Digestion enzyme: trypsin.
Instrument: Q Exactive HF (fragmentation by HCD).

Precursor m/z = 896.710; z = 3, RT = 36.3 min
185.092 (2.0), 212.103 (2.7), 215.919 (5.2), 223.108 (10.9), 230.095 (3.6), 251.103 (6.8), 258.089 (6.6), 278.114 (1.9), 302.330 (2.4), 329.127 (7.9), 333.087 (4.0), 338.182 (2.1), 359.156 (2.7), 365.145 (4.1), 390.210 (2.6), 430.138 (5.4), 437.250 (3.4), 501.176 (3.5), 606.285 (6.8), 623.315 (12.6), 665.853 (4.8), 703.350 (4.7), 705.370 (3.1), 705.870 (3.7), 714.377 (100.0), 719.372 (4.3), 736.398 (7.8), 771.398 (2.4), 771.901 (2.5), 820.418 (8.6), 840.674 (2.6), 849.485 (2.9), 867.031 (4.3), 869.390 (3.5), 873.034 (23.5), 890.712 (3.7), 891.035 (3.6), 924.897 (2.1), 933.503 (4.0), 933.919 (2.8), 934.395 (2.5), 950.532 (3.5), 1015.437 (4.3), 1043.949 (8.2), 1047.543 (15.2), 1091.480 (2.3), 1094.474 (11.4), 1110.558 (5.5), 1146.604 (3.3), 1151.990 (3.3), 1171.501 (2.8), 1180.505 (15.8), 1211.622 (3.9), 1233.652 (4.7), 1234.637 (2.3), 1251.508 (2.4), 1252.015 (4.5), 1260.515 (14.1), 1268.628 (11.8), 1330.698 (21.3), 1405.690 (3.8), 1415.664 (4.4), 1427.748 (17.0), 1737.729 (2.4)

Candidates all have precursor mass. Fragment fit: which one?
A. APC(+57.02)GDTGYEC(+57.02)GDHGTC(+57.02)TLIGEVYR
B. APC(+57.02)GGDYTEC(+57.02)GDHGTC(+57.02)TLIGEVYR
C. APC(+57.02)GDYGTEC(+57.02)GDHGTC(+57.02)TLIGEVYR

It's A: APC(+57.02)GDTGYEC(+57.02)GDHGTC(+57.02)TLIGEVYR. Matching the b and y ions to the spectrum gives 21 for A, 17 for B and 19 for C.

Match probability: 0.99
Fragment assignments:
b3 329.127
int. C(+57.02)GD 333.087
y2 338.182
int. PC(+57.02)GD 430.138
y3 437.250
b5 501.176
y5-NH3 606.285
y5 623.315
y12(2+) 703.350
y6-NH3 719.372
y6 736.398
y22(3+) 840.674
y7 849.485
y15(2+) 869.390
y23(3+) 873.034
precursor-H2O(3+) 890.712
precursor-NH3(3+) 891.035
y16-H2O(2+) 924.897
y8-NH3 933.503
y16(2+) 933.919
y8 950.532
y17(2+) 1015.437
y18(2+) 1043.949
y19(2+) 1094.474
y9 1110.558
y20(2+) 1151.990
y21-H2O(2+) 1171.501
y21(2+) 1180.505
y10 1211.622
y22-H2O(2+) 1251.508
y22-NH3(2+) 1252.015
y22(2+) 1260.515
y11 1268.628
y12 1405.690